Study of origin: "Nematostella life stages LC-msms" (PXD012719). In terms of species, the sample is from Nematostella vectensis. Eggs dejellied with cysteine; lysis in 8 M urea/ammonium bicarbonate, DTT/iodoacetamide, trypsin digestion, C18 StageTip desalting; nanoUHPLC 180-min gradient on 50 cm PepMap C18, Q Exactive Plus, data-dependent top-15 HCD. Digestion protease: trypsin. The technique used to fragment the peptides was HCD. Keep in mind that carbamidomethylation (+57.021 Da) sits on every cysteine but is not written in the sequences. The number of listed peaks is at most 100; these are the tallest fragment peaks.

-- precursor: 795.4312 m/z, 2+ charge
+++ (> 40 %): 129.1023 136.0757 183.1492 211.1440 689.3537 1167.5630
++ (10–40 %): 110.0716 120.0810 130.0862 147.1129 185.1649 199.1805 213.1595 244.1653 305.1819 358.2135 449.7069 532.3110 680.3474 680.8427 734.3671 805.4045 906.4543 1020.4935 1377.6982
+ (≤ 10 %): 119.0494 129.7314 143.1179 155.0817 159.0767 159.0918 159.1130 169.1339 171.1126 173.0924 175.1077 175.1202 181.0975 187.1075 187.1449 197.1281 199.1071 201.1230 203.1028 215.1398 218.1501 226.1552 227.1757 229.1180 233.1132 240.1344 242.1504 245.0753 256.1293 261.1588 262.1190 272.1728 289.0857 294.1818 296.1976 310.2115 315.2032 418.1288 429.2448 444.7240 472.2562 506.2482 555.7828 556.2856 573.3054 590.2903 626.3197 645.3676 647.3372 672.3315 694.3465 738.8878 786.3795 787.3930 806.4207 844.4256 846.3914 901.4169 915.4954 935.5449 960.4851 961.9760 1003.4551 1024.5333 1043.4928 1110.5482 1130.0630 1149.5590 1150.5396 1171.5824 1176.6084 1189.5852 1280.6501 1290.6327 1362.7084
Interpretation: IVPIFNTASDNLSAK (almost certain, 99%)
Modified residues: none
Bond coverage: 13 of 14
Source protein: Cytochrome P450 (NEMVEDRAFT_v1g176140, A7T162)
Residues: 139-153
Protein's organism: Nematostella vectensis
Precursor neutral mass: 1588.848 Da
Residues the ladder does not order: N11-L12
Peaks accounted for: 120.08 is imm(F) | 129.10 is y(1)-H2O | 130.09 is y(1)-NH3 | 147.11 is y(1) | 155.08 is int TA-H2O | 159.08 is int AS | 169.13 is int VP-CO | 173.09 is int TA | 183.15 is int PI-CO | 185.16 is a(2) | 197.13 is int VP | 201.12 is y(2)-NH3 | 211.14 is int PI | 213.16 is b(2) | 218.15 is y(2) | 261.16 is int IF | 262.12 is int FN | 305.18 is y(3) | 310.21 is b(3) | 358.21 is int PIF | 444.72 is y(9)-H2O++ | 472.26 is int PIFN | 532.31 is y(5) | 573.31 is int PIFNT | 647.34 is y(6) | 680.35 is y(13)-H2O++ | 680.84 is y(13)-NH3++ | 689.35 is y(13)++ | 734.37 is y(7) | 738.89 is y(14)++ | 787.39 is y(8)-H2O | 805.40 is y(8) | 906.45 is y(9) | 1020.49 is y(10) | 1149.56 is y(11)-H2O | 1150.54 is y(11)-NH3 | 1167.56 is y(11) | 1280.65 is y(12) | 1377.70 is y(13)